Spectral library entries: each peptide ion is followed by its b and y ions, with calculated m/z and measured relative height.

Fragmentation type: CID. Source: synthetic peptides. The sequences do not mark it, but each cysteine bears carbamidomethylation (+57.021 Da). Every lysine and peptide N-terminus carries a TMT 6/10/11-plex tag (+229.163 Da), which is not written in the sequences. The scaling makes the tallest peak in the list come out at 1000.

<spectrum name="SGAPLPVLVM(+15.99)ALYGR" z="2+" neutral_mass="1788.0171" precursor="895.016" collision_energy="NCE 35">
<masses>317.202 374.224 395.204 413.218 445.261 508.288 542.314 567.821 579.325 655.398 672.889 708.408 726.360 736.918 752.450 825.429 851.519 938.513 964.603 1037.581 1063.671 1134.634 1210.707 1247.718 1281.744 1344.771 1394.828 1415.808 1472.829 1557.891 1614.913</masses>
<heights>120 270 60 20 1000 40 110 40 90 780 30 130 110 20 50 70 310 100 120 30 190 500 50 40 460 870 100 70 180 10 50</heights>
<ann>"b_1" "b_2" "y_3" "y_7(2+)" "b_3" "y_4" "b_4" "y_10(2+)" "y_5" "b_5" "y_12(2+)" "y_13(2+)" "y_6" "y_14(2+)" "b_6" "y_7" "b_7" "y_8" "b_8" "y_9" "b_9" "y_10" "b_10" "y_11" "b_11" "y_12" "b_12" "y_13" "y_14" "b_13" "b_14"</ann>
</spectrum>

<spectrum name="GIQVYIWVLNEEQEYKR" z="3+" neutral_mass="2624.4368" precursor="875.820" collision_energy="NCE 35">
<masses>287.192 348.224 400.276 476.774 528.334 532.377 541.296 605.817 627.403 662.838 695.440 719.380 768.915 790.466 824.483 861.954 903.550 918.496 952.541 1000.028 1049.562 1081.584 1089.629 1113.591 1170.134 1188.698 1210.627 1226.170 1301.782 1324.669 1415.825 1437.754 1536.822 1544.867 1673.910 1722.901 1835.985 1931.011</masses>
<heights>103 179 205 333 539 103 436 231 667 231 128 410 282 718 154 590 974 359 179 333 385 154 436 692 77 436 154 1000 179 359 77 308 128 77 103 128 51 51</heights>
<ann>"b_1" "y_3(2+)" "b_2" "y_5(2+)" "b_3" "y_2" "y_6(2+)" "y_7(2+)" "b_4" "y_8(2+)" "y_3" "y_9(2+)" "y_10(2+)" "b_5" "y_4" "y_11(2+)" "b_6" "y_12(2+)" "y_5" "y_13(2+)" "y_14(2+)" "y_6" "b_7" "y_15(2+)" "y_16(2+)" "b_8" "y_7" "b_16(2+)" "b_9" "y_8" "b_10" "y_9" "y_10" "b_11" "b_12" "y_11" "y_12" "b_14"</ann>
</spectrum>

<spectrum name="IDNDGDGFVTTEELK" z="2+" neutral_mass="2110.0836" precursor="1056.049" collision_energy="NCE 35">
<masses>343.254 376.276 458.281 489.360 572.324 618.402 687.351 744.373 747.445 848.493 859.399 916.421 949.540 1048.609 1063.489 1162.558 1195.677 1252.699 1263.605 1364.653 1367.726 1424.747 1493.696 1539.774 1622.738 1653.817 1735.822 1768.844</masses>
<heights>50 100 250 120 50 120 550 40 70 100 1000 50 240 50 90 120 40 920 20 30 20 470 80 30 70 130 70 50</heights>
<ann>"b_1" "y_1" "b_2" "y_2" "b_3" "y_3" "b_4" "b_5" "y_4" "y_5" "b_6" "b_7" "y_6" "y_7" "b_8" "b_9" "y_8" "y_9" "b_10" "b_11" "y_10" "y_11" "b_12" "y_12" "b_13" "y_13" "b_14" "y_14"</ann>
</spectrum>

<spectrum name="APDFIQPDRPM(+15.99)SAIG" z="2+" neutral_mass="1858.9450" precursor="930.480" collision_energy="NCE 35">
<masses>301.207 513.287 600.806 660.355 683.869 747.382 773.440 836.422 892.964 901.498 959.461 1113.578 1347.673 1559.752</masses>
<heights>250 1000 250 250 500 500 250 250 375 625 250 750 500 375</heights>
<ann>"b_1" "b_3" "y_11(2+)" "b_4" "b_10(2+)" "y_7" "b_5" "b_13(2+)" "b_14(2+)" "b_6" "y_9" "b_8" "y_12" "y_14"</ann>
</spectrum>

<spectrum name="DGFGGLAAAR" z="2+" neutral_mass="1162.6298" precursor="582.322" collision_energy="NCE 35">
<masses>175.119 246.156 317.193 345.197 388.230 402.219 501.314 549.287 558.336 606.308 615.357 663.330 762.426 776.414 819.447 847.451 918.488 989.525</masses>
<heights>130 30 30 520 50 120 40 170 80 90 260 500 140 570 1000 550 530 410</heights>
<ann>"y_1" "y_2" "y_3" "b_1" "y_4" "b_2" "y_5" "b_3" "y_6" "b_4" "y_7" "b_5" "y_8" "b_6" "y_9" "b_7" "b_8" "b_9"</ann>
</spectrum>

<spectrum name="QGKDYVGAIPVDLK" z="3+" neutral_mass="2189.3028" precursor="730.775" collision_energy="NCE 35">
<masses>358.229 376.276 400.758 444.271 489.360 525.803 575.337 603.848 604.387 639.366 695.908 703.455 709.908 744.435 793.969 800.508 851.482 888.537 908.024 913.592 917.048 984.629 1041.651 1140.719 1277.725 1303.782 1390.809</masses>
<heights>10 70 40 160 170 30 90 50 120 570 1000 60 140 10 20 580 150 10 30 20 20 10 30 10 20 50 40</heights>
<ann>"b_1" "y_1" "y_5(2+)" "b_4(2+)" "y_2" "b_5(2+)" "b_6(2+)" "b_7(2+)" "y_3" "b_8(2+)" "b_9(2+)" "y_4" "y_11(2+)" "b_10(2+)" "b_11(2+)" "y_5" "b_12(2+)" "y_12(2+)" "b_13(2+)" "y_6" "y_13(2+)" "y_7" "y_8" "y_9" "b_8" "y_10" "b_9"</ann>
</spectrum>

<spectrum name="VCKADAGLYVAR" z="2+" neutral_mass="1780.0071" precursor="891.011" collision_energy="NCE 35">
<masses>329.239 345.224 489.269 508.288 552.318 580.829 637.371 646.880 678.393 718.902 726.895 749.430 768.436 803.955 846.527 864.457 917.564 935.495 1032.591 1103.628 1160.650 1273.734 1292.752 1436.797 1452.783 1535.866 1606.903</masses>
<heights>30 20 50 20 10 30 110 20 30 190 100 1000 160 90 80 60 40 70 910 40 10 40 40 40 70 40 80</heights>
<ann>"b_1" "y_3" "b_2" "y_4" "b_6(2+)" "b_7(2+)" "b_8(2+)" "y_10(2+)" "y_6" "b_9(2+)" "y_11(2+)" "y_7" "b_10(2+)" "b_11(2+)" "b_3" "y_8" "b_4" "y_9" "b_5" "b_6" "b_7" "b_8" "y_10" "b_9" "y_11" "b_10" "b_11"</ann>
</spectrum>

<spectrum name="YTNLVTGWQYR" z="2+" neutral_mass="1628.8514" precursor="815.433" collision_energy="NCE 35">
<masses>338.182 393.234 455.233 466.241 494.281 511.775 568.796 608.324 619.320 652.320 709.342 721.408 810.389 820.477 909.458 921.524 978.546 1022.542 1136.585 1164.625 1237.632 1292.684 1455.747</masses>
<heights>55 406 22 132 165 44 22 549 33 132 330 1000 132 352 505 374 363 242 450 231 670 242 143</heights>
<ann>"y_2" "b_1" "y_7(2+)" "y_3" "b_2" "y_8(2+)" "y_9(2+)" "b_3" "y_10(2+)" "y_4" "y_5" "b_4" "y_6" "b_5" "y_7" "b_6" "b_7" "y_8" "y_9" "b_8" "y_10" "b_9" "b_10"</ann>
</spectrum>

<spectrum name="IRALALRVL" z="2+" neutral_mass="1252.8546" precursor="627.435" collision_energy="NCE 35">
<masses>231.170 343.254 377.760 387.271 434.303 456.311 499.355 500.355 512.353 561.887 570.393 571.393 683.477 684.477 754.514 755.514 867.598 911.615</masses>
<heights>10 30 10 10 30 20 60 20 1000 480 800 510 20 40 30 140 70 20</heights>
<ann>"y_2" "b_1" "b_5(2+)" "y_3" "b_6(2+)" "y_8(2+)" "b_2" "y_4" "b_7(2+)" "b_8(2+)" "b_3" "y_5" "b_4" "y_6" "b_5" "y_7" "b_6" "y_8"</ann>
</spectrum>

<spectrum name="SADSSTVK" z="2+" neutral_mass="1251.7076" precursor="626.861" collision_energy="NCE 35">
<masses>317.202 376.276 388.239 475.344 503.266 576.392 590.298 663.424 677.330 750.456 778.378 865.483 877.446 936.520</masses>
<heights>70 310 80 100 930 90 80 70 60 1000 130 100 130 120</heights>
<ann>"b_1" "y_1" "b_2" "y_2" "b_3" "y_3" "b_4" "y_4" "b_5" "y_5" "b_6" "y_6" "b_7" "y_7"</ann>
</spectrum>

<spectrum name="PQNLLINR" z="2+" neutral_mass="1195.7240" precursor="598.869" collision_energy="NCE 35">
<masses>175.119 289.162 327.223 402.246 455.282 515.330 569.324 628.414 682.409 742.457 795.493 870.516 908.577 1022.620</masses>
<heights>80 70 20 110 140 170 340 150 620 250 1000 110 600 560</heights>
<ann>"y_1" "y_2" "b_1" "y_3" "b_2" "y_4" "b_3" "y_5" "b_4" "y_6" "b_5" "y_7" "b_6" "b_7"</ann>
</spectrum>

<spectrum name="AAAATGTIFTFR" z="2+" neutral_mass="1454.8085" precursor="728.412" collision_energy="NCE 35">
<masses>301.207 322.187 372.244 421.232 423.235 443.282 471.756 514.319 570.303 615.366 672.388 683.388 773.435 784.435 841.457 886.520 942.504 1013.541 1033.588 1084.579 1134.636 1155.616 1281.704</masses>
<heights>450 40 580 40 70 580 20 520 130 270 150 110 460 100 430 380 550 840 410 730 220 1000 80</heights>
<ann>"b_1" "y_2" "b_2" "y_7(2+)" "y_3" "b_3" "y_8(2+)" "b_4" "y_4" "b_5" "b_6" "y_5" "b_7" "y_6" "y_7" "b_8" "y_8" "y_9" "b_9" "y_10" "b_10" "y_11" "b_11"</ann>
</spectrum>

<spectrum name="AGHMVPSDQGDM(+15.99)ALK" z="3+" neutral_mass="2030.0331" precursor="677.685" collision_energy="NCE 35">
<masses>248.147 313.668 363.202 376.276 489.360 495.288 560.397 561.787 605.298 626.328 653.829 662.811 703.363 707.432 725.397 736.329 771.848 822.449 828.390 879.481 909.481 1007.539 1024.508 1152.567 1209.598 1306.651</masses>
<heights>18 70 88 316 281 140 193 53 70 140 35 123 70 105 1000 246 351 53 228 123 18 70 70 18 18 53</heights>
<ann>"b_3(2+)" "b_4(2+)" "b_5(2+)" "y_1" "y_2" "b_3" "y_3" "y_8(2+)" "b_10(2+)" "b_4" "y_10(2+)" "b_11(2+)" "y_11(2+)" "y_4" "b_5" "b_12(2+)" "b_13(2+)" "b_6" "b_14(2+)" "y_6" "b_7" "y_7" "b_8" "b_9" "y_9" "y_10"</ann>
</spectrum>